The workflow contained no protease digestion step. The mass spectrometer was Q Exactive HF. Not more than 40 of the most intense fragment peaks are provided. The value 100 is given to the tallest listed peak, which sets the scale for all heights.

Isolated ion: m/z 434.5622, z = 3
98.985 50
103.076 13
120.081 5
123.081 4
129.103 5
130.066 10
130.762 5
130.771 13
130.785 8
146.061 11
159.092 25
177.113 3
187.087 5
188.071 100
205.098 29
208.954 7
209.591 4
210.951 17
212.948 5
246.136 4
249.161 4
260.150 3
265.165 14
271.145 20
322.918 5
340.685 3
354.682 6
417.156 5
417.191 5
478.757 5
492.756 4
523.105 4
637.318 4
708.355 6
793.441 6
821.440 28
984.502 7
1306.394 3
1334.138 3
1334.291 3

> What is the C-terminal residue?
The residue is tryptophan (W).

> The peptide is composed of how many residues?
11 residues in total.

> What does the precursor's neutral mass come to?
Taking the proton mass 1.00728 off the m/z and then multiplying by 3 gives 1300.665 Da.

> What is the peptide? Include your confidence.
GSARQHALYIW (near certain)

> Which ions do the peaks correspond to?
159.092 imm W
187.087 y1-H2O
205.098 y1
354.682 b7++
492.756 b9++
637.318 b6
708.355 b7
793.441 a8
821.440 b8
984.502 b9